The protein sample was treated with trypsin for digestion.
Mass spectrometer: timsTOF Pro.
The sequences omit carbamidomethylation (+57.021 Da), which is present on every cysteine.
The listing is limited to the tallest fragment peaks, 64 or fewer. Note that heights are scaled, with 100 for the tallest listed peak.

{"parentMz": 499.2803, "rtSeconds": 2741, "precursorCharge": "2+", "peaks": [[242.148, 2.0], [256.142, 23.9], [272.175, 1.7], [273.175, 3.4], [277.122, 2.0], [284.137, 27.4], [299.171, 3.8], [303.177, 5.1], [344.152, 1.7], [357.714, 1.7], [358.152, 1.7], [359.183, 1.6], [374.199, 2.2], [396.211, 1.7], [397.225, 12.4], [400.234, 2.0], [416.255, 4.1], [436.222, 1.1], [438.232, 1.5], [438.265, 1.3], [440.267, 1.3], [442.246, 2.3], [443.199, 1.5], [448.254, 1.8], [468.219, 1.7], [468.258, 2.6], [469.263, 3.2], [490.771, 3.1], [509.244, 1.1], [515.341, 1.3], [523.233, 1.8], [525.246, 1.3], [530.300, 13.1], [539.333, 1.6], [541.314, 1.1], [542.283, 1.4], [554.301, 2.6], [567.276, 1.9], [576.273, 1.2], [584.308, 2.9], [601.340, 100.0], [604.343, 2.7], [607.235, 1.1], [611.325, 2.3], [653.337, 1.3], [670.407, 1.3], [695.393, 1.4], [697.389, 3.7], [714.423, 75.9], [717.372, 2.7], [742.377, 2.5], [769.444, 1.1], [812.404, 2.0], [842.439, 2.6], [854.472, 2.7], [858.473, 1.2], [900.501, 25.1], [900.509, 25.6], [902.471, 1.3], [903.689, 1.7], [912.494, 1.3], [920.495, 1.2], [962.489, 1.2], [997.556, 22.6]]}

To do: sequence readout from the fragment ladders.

With m/z 499.2803 and charge 2+, the precursor has a neutral mass of 996.546 Da.

For the y series, read from the C-terminus and start from water plus a proton (19.018):
y? 303.177: +284.159 = maybe Q + R; order not shown
y? 416.255: +113.078 = L/I
y? 530.300: +114.045 = N
y? 601.340: +71.040 = A
y? 714.423: +113.083 = L/I
y? 900.501: +186.078 = W
Delta mass, final y ion to intact peptide (MH+): 97.05 = P

The b ladder begins at 1.007 (a proton) and is read from the N-terminus:
b2 284.137: +283.130 = maybe P + W; order not shown
b3 397.225: +113.088 = L/I
b4 468.258: +71.033 = A
b6 695.393: +227.135 = maybe A + R, or L/I + N, or Q + V; order not shown
Step from the final b ion to the whole peptide (MH+ - H2O): 284.15 = maybe Q + R; order not shown

Together the steps give PWLANL<284.159>, with each open stretch written as its mass. L stands for leucine or isoleucine, which have the same mass.

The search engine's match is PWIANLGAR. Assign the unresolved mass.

284.159 = GAR (calculated 284.160)
Whole peptide: calculated 996.550 Da, measured 996.546.

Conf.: 99%
What each peak is: 303.177 y3, 416.255 y4, 530.300 y5, 601.340 y6, 714.423 y7, 357.714 y7^2, 900.501 y8, 284.137 b2, 397.225 b3, 468.258 b4, 695.393 b6, 584.308 y6-NH3, 697.389 y7-NH3, 442.246 y8-NH3^2, 256.142 a2, 440.267 a4, 490.771 prec-NH3^2, 997.556 prec, 242.148 int LGA, 299.171 int IAN